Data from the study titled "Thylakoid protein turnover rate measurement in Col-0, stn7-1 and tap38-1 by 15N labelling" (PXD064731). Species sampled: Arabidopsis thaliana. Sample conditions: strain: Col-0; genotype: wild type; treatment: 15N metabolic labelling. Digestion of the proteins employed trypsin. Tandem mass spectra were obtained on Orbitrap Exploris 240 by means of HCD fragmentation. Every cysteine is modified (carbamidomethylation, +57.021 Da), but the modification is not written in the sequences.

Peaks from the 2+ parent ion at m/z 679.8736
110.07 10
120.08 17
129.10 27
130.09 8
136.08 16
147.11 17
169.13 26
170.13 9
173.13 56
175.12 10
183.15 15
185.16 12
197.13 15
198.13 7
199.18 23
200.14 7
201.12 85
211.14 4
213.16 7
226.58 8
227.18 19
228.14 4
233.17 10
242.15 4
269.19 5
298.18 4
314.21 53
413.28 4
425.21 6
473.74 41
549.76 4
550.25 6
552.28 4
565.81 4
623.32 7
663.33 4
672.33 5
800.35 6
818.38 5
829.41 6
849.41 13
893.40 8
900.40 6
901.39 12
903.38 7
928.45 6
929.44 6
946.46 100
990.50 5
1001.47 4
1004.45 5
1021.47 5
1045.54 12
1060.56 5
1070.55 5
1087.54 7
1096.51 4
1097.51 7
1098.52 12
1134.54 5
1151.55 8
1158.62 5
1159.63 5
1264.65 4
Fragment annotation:
y1: 147.11
y5: 552.28
y6: 623.32
y8: 849.41
y8^2: 425.21
y9: 946.46
y9^2: 473.74
y10: 1045.54
y11: 1158.62
b2: 201.12
b3: 314.21
b4: 413.28
y1-H2O: 129.10
y1-NH3: 130.09
y9-H2O: 928.45
y9-NH3: 929.44
a2: 173.13
int VP-CO: 169.13
int VI-CO: 185.16
int VP: 197.13
int VI: 213.16
Imm-Y: 136.08
y11+i: 1159.63
Peptide: TVIVPPEAGYGQK - 0.99
Chemical formula: C62H99N15O19
Calculated mass: 1357.7242 Da
Precursor mass error: +6.2 ppm
Share of listed intensity explained: 63%
Backbone bonds with an ion: 7 of 12
Residues whose order the peaks leave open: T1-V2, P6-E7, G9-Q12